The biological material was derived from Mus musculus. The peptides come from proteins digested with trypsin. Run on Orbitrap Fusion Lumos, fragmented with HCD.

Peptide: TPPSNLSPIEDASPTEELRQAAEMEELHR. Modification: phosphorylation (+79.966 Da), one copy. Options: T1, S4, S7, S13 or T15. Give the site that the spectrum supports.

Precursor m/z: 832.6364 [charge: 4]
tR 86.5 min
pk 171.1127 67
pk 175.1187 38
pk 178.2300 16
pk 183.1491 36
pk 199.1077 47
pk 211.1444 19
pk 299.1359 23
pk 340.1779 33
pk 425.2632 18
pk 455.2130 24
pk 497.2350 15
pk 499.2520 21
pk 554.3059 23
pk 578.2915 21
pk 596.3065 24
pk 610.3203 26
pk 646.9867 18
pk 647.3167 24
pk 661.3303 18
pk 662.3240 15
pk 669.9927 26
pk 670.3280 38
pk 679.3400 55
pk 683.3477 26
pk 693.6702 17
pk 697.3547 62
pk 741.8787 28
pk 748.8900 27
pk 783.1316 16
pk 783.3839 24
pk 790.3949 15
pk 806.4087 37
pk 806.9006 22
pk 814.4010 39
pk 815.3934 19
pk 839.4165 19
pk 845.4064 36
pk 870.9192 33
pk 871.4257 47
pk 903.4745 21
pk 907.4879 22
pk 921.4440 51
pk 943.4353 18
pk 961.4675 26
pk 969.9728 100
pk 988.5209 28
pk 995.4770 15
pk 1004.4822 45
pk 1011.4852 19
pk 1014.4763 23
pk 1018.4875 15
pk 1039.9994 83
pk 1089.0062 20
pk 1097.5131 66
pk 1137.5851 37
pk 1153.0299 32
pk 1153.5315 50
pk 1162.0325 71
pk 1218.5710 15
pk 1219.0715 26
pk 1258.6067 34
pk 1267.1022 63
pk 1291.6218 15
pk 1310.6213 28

The modification is on S13: TPPSNLSPIEDAS(+79.97)PTEELRQAAEMEELHR. A modification at S13 accounts for y16³⁺ at 646.9867, y15²⁺ at 921.4440 and y16²⁺ at 969.9728, whereas one at T15 does not. For b7 at 697.3547, b9 at 907.4879 and y18²⁺ at 1089.0062, S13 gives a match and placement on S7 gives none. S13, not S4, is consistent with b6 at 610.3203, b7 at 697.3547 and b9 at 907.4879.

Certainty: 99%
Marked peaks:
171.1127  a2
175.1187  y1
183.1491  internal PI-CO
199.1077  b2
211.1444  internal PI
299.1359  internal PSN
425.2632  y3
455.2130  internal PIED
497.2350  b5
499.2520  internal PSNLS
554.3059  y4
596.3065  internal PPSNLS
610.3203  b6
646.9867  y16³⁺
647.3167  y16³⁺+i
679.3400  b7-H2O
683.3477  y5
697.3547  b7
741.8787  y12²⁺
806.4087  y13²⁺
814.4010  y6
870.9192  y14²⁺
871.4257  y14²⁺+i
907.4879  b9
921.4440  y15²⁺
943.4353  y7
961.4675  y16-NH3²⁺
969.9728  y16²⁺
1004.4822  y17-H3PO4²⁺
1014.4763  y8
1039.9994  y18-H3PO4²⁺
1089.0062  y18²⁺
1097.5131  y19-H3PO4²⁺
1162.0325  y20-H3PO4²⁺
1218.5710  y21-H3PO4²⁺
1219.0715  y21-H3PO4²⁺+i
1267.1022  y22-H3PO4²⁺
1291.6218  b13-H3PO4
1310.6213  y23-H3PO4²⁺